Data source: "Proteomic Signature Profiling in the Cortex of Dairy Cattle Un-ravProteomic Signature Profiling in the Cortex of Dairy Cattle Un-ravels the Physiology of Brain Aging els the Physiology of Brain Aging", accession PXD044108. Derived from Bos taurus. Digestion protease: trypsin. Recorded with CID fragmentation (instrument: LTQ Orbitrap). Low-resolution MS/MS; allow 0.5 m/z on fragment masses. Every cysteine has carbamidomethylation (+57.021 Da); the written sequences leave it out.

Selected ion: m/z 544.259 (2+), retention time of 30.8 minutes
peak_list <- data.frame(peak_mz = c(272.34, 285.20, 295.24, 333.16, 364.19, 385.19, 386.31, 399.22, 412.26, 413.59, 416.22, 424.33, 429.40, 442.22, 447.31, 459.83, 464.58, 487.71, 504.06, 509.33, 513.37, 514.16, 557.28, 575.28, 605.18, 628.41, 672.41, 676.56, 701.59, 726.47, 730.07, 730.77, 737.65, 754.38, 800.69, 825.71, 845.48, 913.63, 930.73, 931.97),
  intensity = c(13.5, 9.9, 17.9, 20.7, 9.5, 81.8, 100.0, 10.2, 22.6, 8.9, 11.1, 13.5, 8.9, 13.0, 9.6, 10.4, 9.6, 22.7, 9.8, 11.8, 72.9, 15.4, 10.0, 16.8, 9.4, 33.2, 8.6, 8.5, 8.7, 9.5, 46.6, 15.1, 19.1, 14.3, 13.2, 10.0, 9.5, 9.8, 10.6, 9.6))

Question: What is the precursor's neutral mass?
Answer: 1086.503 Da. Working: subtract the proton mass 1.00728 from the m/z, then multiply by 2.

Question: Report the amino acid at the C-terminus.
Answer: Arginine, R.

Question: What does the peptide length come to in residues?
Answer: 11 residues long.

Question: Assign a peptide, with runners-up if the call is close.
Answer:
- GTETADPGSPR | strong

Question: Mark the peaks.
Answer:
- 272.34: y2
- 399.22: y4-NH3
- 416.22: y4
- 442.22: b5-H2O
- 513.37: y5
- 557.28: b6-H2O
- 575.28: b6
- 628.41: y6
- 672.41: b7
- 913.63: b10

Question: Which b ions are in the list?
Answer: b6, b7 and b10.

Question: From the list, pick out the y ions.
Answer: y2, y4, y5 and y6.